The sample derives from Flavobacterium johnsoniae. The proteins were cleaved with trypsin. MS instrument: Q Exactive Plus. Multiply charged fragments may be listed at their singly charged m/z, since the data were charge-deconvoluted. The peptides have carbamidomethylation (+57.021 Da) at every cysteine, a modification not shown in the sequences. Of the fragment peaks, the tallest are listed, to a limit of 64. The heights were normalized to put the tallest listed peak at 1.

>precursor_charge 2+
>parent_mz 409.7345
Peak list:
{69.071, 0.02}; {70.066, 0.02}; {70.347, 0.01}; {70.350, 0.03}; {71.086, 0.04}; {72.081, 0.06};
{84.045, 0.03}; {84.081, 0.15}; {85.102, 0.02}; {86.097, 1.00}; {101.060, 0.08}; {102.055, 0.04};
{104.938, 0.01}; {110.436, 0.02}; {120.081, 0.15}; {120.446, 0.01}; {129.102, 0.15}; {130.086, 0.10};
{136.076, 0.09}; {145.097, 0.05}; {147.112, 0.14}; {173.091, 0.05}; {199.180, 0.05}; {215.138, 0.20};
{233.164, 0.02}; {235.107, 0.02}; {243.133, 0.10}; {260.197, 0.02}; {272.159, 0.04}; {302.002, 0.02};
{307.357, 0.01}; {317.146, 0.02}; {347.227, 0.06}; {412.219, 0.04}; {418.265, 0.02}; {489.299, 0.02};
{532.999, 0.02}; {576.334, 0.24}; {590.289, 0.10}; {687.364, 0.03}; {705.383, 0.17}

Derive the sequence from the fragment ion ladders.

The 2+ precursor at m/z 409.7345 corresponds to a neutral mass of 817.454 Da.

y series, reading in from the C-terminus, initial value water plus a proton (19.018):
y1 147.112: +128.094 = K
y2 260.197: +113.085 = L/I
y3 347.227: +87.030 = S
y4 418.265: +71.038 = A
y5 489.299: +71.034 = A
y6 576.334: +87.035 = S
y7 705.383: +129.049 = E
Going from the last y ion to the whole peptide (MH+): 113.08 = L/I

Match: IESAASLK, calculated mass 817.455 Da. Note that the steps do not separate L from I.

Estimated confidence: 0.99
Fragment matches:
ion	m/z
y(1)	147.112
y(2)	260.197
y(3)	347.227
y(4)	418.265
y(5)	489.299
y(6)	576.334
y(7)	705.383
b(2)	243.133
y(1)-H2O	129.102
y(1)-NH3	130.086
y(7)-H2O	687.364
a(2)	215.138
internal ASL	272.159
internal SAAS	317.146
immonium E-H2O	84.045
immonium K-NH3	84.081
immonium L/I	86.097
immonium E	102.055